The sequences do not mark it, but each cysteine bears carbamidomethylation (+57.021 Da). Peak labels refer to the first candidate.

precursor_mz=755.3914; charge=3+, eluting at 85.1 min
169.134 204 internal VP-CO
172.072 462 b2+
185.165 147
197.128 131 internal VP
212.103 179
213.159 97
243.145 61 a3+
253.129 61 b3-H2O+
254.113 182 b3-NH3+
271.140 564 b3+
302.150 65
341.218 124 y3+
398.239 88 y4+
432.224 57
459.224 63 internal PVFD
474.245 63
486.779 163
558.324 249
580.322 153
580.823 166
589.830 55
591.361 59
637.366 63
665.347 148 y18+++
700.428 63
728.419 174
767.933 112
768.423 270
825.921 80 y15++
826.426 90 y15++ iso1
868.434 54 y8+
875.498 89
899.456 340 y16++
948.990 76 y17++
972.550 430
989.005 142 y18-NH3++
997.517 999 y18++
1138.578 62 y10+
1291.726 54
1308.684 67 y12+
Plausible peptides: {"NGVPVFDNLAVNRPCVNGPPK": "confident"}
Chemical formula: C99H158N30O29S; Precursor mass error: -0.4 ppm; Matched intensity: 60%; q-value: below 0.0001; From protein: 3-keto-disaccharide hydrolase domain-containing protein (NEMVEDRAFT_v1g246689, A7SQ30); Location: 486-506; Protein's organism: Nematostella vectensis; Neutral mass: 2263.152 Da; Order taken from the database: N1-G2, D7-L9, A10-V11, N12-R13, P14-N17, P19-K21

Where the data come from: The sample was prepared from Nematostella vectensis. Digestion protease: trypsin. The instrument was Q Exactive, and the fragmentation method was HCD.